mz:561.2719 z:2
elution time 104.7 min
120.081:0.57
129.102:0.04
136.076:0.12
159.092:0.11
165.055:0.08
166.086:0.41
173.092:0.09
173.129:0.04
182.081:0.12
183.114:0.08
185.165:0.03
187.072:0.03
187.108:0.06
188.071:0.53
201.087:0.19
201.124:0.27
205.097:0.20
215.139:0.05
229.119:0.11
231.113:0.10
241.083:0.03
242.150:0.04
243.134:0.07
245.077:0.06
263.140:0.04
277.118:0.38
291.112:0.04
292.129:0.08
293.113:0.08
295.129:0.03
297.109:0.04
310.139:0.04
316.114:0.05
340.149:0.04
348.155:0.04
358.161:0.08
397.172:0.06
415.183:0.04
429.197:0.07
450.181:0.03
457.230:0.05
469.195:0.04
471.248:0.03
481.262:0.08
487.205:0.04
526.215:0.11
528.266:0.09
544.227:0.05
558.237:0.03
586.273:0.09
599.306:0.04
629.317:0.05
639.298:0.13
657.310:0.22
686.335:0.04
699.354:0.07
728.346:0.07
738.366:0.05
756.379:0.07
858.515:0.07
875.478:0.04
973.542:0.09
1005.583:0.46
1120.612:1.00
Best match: EVADELVAEF
Chance of being right: 99%
Error: +0.4 ppm | Share of listed intensity explained: 38% | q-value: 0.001 | Protein: Transcription factor Dp-1 (TFDP1, Q14186) | Stretches of unproven order: E1-V2, A3-D4
Fragment ions: 166.086 [y(1)]; 295.129 [y(2)]; 229.119 [b(2)]; 415.183 [b(4)]; 544.227 [b(5)]; 657.310 [b(6)]; 756.379 [b(7)]; 277.118 [y(2)-H2O]; 348.155 [y(3)-H2O]; 397.172 [b(4)-H2O]; 526.215 [b(5)-H2O]; 639.298 [b(6)-H2O]; 738.366 [b(7)-H2O]; 201.124 [a(2)]; 629.317 [a(6)]; 316.114 [internal ADE]; 340.149 [internal DEL-H2O]; 358.161 [internal DEL]; 429.197 [internal ADEL]; 457.230 [internal DELV]; 120.081 [immonium F]

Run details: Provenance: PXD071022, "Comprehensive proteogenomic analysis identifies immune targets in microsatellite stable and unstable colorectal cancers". The sample comes from Homo sapiens. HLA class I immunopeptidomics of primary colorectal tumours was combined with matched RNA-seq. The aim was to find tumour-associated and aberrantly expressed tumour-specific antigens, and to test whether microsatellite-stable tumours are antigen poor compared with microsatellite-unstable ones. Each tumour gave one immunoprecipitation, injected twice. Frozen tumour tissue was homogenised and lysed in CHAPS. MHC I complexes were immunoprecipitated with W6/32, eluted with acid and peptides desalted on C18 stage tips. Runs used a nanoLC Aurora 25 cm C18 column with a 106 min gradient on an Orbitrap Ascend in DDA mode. Recorded for this sample: material: primary tumor tissue (large intestine); clinical group: colorectal adenocarcinoma; extract: HLA class I peptides (W6/32 immunoprecipitation). Which protease was used? None; the peptides were measured undigested. Source instrument: Orbitrap Ascend.